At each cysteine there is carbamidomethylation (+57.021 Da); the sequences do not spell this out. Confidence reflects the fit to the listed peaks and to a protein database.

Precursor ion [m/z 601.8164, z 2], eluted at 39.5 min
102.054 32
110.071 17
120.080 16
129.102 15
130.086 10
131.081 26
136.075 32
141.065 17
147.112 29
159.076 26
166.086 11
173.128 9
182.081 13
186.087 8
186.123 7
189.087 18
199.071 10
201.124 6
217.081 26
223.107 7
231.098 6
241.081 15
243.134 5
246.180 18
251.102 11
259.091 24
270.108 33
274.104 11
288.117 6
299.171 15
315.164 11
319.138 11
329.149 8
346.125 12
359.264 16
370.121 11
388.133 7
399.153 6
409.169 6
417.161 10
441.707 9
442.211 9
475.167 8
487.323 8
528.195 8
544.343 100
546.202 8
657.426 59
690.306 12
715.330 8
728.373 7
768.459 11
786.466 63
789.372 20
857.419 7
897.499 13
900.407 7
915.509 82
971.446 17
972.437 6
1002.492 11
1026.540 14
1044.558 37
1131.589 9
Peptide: ASEEEIGQLVK 0.99
Chemical formula: C51H87N13O20; Mass error: -0.7 ppm; Matched intensity: 74%; Protein: Uroporphyrinogen decarboxylase (UROD, P06132); Protein positions: 312-322; Order not shown by the fragments: none
Fragment matches:
102.054 32 imm E
110.071 17 ?
120.080 16 ?
129.102 15 y1-H2O+
130.086 10 y1-NH3+
131.081 26 a2+
136.075 32 ?
141.065 17 b2-H2O+
147.112 29 y1+
159.076 26 b2+
166.086 11 ?
173.128 9 ?
182.081 13 ?
186.087 8 int(GQ)
186.123 7 ?
189.087 18 int(SE-CO)
199.071 10 int(SE-H2O)
201.124 6 ?
217.081 26 int(SE)
223.107 7 ?
231.098 6 int(EE-CO)
241.081 15 int(EE-H2O)
243.134 5 int(EI)
246.180 18 y2+
251.102 11 ?
259.091 24 int(EE)
270.108 33 b3-H2O+
274.104 11 ?
288.117 6 b3+
299.171 15 int(IGQ)
315.164 11 ?
319.138 11 ?
329.149 8 ?
346.125 12 int(SEE)
359.264 16 y3+
370.121 11 int(EEE-H2O)
388.133 7 int(EEE)
399.153 6 b4-H2O+
409.169 6 ?
417.161 10 b4+
441.707 9 ?
442.211 9 ?
475.167 8 int(SEEE)
487.323 8 y4+
528.195 8 b5-H2O+
544.343 100 y5+
546.202 8 b5+
657.426 59 y6+
690.306 12 ?
715.330 8 ?
728.373 7 ?
768.459 11 y7-H2O+
786.466 63 y7+
789.372 20 ?
857.419 7 ?
897.499 13 y8-H2O+
900.407 7 ?
915.509 82 y8+
971.446 17 ?
972.437 6 ?
1002.492 11 ?
1026.540 14 y9-H2O+
1044.558 37 y9+
1131.589 9 y10+

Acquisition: Species sampled: Homo sapiens. Fragmentation = HCD.